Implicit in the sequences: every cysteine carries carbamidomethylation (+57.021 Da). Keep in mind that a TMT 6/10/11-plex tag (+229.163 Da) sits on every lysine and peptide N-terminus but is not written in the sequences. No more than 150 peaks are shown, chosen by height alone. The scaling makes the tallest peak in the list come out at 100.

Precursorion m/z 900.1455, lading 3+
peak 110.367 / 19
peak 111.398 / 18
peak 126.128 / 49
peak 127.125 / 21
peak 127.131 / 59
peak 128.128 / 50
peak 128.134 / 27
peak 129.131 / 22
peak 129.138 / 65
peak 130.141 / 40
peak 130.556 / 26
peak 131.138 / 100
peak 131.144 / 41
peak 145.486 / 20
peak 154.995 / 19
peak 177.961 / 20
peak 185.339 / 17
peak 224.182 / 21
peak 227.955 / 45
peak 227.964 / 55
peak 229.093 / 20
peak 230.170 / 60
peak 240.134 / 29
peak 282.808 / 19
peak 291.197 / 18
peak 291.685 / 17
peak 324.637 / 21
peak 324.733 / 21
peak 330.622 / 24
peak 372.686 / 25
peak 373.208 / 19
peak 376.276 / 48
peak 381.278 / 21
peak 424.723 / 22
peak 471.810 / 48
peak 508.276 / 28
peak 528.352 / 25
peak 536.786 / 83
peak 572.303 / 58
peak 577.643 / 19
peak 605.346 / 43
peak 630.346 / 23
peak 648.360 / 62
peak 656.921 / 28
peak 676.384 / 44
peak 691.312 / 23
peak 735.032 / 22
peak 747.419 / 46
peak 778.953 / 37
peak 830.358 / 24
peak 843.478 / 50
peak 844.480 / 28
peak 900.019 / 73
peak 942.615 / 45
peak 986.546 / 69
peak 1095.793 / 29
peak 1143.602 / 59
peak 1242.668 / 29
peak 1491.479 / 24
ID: LSSMPVGGGGAVAAADAAPAAAAGGDK (confidence 90%)
Modifications: only the fixed ones
Elemental formula: C109[13C]8H194N30[15N]2O38S
Error: -0.6 ppm
Intensity explained: 48%
Stretches of unproven order: L1-M4, P5-A11, A13-A18, P19-A21, G24-D26
Peak annotations: 376.276 [y_1] | 605.346 [y_4] | 676.384 [y_5] | 747.419 [y_6] | 986.546 [y_9] | 648.360 [b_4] | 1143.602 [b_11] | 1242.668 [b_12] | 630.346 [b_4-H2O] | 229.093 [int GGGG] | 240.134 [int AAP] | 230.170 [cleaved tag] | 126.128 [tag reporter] | 127.125 [tag reporter] | 127.131 [tag reporter] | 128.128 [tag reporter] | 128.134 [tag reporter] | 129.131 [tag reporter] | 129.138 [tag reporter] | 130.141 [tag reporter] | 131.138 [tag reporter] | 131.144 [tag reporter]

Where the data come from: The sample derives from Drosophila melanogaster. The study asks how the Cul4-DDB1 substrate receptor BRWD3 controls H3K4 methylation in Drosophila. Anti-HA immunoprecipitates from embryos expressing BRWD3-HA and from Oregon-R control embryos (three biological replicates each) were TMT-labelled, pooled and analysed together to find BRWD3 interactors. Recorded for this sample: material: embryos; time: 18-24 h after egg laying; extract: anti-HA immunoprecipitation; mixed conditions: BRWD3-HA IP and Oregon-R control IP, 3 replicates each. Proteins were digested with trypsin. For these measurements the instrument was Orbitrap Fusion and fragmentation was done by HCD.